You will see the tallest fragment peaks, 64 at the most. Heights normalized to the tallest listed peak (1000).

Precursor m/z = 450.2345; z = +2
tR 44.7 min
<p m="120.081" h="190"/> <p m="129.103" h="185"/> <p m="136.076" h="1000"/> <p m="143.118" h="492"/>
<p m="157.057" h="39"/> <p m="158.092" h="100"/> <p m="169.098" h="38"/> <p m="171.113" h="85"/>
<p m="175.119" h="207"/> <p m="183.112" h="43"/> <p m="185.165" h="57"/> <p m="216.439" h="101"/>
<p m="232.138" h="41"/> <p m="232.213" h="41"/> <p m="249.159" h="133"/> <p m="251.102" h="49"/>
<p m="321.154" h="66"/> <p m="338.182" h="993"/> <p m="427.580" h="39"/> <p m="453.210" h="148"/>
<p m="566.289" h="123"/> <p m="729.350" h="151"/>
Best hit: GLYIDYR [confident]
Modified residues: none
Elemental formula: C42H62N10O12
Backbone bonds with an ion: 5 of 6
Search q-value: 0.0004
Precursor neutral mass: 898.454 Da
Cleavage: one end was not made by the enzyme
Explained peaks:
ion	m/z
y1	175.119
y2	338.182
y3	453.210
y4	566.289
y5	729.350
b2	171.113
y1-17	158.092
y2-17	321.154
a2	143.118
immonium Y	136.076

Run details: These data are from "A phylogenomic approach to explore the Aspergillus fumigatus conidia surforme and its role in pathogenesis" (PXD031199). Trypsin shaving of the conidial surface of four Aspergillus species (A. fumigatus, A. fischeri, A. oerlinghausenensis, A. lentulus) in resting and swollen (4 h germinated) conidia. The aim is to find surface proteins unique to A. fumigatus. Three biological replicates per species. Sample conditions: material: conidial surface peptides (trypsin shaving); medium: potato dextrose agar. Cleavage enzyme: trypsin. The instrument used was Q Exactive HF.